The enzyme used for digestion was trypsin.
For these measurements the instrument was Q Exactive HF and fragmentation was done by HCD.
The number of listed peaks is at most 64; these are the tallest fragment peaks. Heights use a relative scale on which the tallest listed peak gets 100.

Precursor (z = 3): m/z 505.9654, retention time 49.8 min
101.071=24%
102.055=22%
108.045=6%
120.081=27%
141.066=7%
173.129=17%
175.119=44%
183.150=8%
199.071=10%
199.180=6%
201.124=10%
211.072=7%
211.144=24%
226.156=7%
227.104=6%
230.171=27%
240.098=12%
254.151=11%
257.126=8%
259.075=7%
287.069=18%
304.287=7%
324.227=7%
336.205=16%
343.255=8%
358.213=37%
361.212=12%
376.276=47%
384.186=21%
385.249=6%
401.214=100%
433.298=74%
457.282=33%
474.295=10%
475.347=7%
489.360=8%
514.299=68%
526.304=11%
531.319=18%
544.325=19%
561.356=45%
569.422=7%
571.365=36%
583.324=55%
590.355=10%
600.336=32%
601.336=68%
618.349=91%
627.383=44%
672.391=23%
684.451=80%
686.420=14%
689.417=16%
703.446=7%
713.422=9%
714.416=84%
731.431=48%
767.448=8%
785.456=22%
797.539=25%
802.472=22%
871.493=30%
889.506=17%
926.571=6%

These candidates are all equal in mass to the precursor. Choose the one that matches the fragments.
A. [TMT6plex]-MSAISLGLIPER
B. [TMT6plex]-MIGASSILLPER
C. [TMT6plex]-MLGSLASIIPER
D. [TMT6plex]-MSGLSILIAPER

Candidate C.

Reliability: firm
Peak identities: 102.055 is Imm-E, 173.129 is SL-CO internal, 175.119 is y1, 183.150 is IP-CO internal, 201.124 is SL internal, 211.144 is IP internal, 227.104 is PE internal, 230.171 is tag ion, 324.227 is IIP internal, 361.212 is b1, 384.186 is y3-NH3, 401.214 is y3, 474.295 is b2, 514.299 is y4, 531.319 is b3, 590.355 is a4, 600.336 is b4-H2O, 618.349 is b4, 627.383 is y5, 713.422 is b5-H2O, 714.416 is y6, 731.431 is b5, 767.448 is y7-H2O, 785.456 is y7, 802.472 is b6, 871.493 is b7-H2O, 889.506 is b7